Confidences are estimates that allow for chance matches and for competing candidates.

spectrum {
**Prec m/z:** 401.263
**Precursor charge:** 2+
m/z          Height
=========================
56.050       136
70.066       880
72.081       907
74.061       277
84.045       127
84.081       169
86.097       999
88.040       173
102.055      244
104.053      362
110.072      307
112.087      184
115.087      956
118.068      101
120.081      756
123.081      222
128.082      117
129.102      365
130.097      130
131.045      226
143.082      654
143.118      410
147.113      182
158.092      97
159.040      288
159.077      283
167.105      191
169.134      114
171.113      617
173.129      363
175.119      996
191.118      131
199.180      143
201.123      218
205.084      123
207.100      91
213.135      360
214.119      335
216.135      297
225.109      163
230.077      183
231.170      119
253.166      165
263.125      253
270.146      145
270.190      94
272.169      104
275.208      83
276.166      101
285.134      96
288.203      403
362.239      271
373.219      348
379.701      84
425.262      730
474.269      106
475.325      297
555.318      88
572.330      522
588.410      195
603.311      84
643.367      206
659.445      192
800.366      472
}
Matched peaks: 147.113 y(1) +K, 275.208 y(2) +K, 362.239 y(3) +S, 475.325 y(4) +I, 588.410 y(5) +L, 659.445 y(6) +A, 143.082 b(1) +[+43.0058]-V, 214.119 b(2) +A, 129.102 y(1)-H2O, 115.087 a(1), 72.081 Imm-V, 84.081 Imm-K-NH3, 86.097 Imm-L/I
Proposed peptides:
#1 [+43.0058]-VALISKK (likely)

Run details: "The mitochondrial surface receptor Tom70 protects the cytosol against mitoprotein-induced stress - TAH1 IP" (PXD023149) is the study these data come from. Sampled organism(s): Saccharomyces cerevisiae. Recorded for this sample: material: cell lysate; extract: GFP-Trap immunoprecipitate. Digestion was done with trypsin. Data were collected on Q Exactive HF. Multiply charged fragments may be listed at their singly charged m/z, since the data were charge-deconvoluted.